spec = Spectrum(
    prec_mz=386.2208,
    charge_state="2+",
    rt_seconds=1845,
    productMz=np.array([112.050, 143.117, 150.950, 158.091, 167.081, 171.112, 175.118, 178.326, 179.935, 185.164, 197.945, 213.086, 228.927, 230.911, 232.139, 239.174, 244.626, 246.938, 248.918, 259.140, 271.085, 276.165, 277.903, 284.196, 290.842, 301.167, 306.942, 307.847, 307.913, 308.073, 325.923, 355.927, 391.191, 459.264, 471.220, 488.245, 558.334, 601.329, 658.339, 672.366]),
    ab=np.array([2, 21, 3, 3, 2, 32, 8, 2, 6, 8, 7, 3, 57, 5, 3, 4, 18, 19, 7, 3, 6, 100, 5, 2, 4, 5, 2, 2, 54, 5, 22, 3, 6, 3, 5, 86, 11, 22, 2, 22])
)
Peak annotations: y1+ +R (175.118); y2+ +T (276.165); y3+ +D (391.191); y4+ +P (488.245); y4++ (244.626); y5+ +I (601.329); y5++ (301.167); y6+ +A (672.366); b2+ +VA (171.112); b3+ +I (284.196); y1-NH3+ (158.091); y2-NH3+ (259.140); y4-NH3+ (471.220); a2+ (143.117); internal PD (213.086)
Assignment: VAIPDTR, 99%
PTMs: none; Precursor mass error: -2.1 ppm; Share of listed intensity explained: 58%; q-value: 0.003; Precursor neutral mass: 770.427 Da; Termini: one end was not made by the enzyme

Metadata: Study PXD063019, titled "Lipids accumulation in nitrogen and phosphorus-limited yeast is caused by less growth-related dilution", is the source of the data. The study covers Yarrowia lipolytica and Rhodotorula toruloides. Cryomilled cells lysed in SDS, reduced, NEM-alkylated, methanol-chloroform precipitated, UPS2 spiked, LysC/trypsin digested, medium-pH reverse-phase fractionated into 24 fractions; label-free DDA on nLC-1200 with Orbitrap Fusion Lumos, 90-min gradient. Digest: trypsin. Fragmentation method: HCD.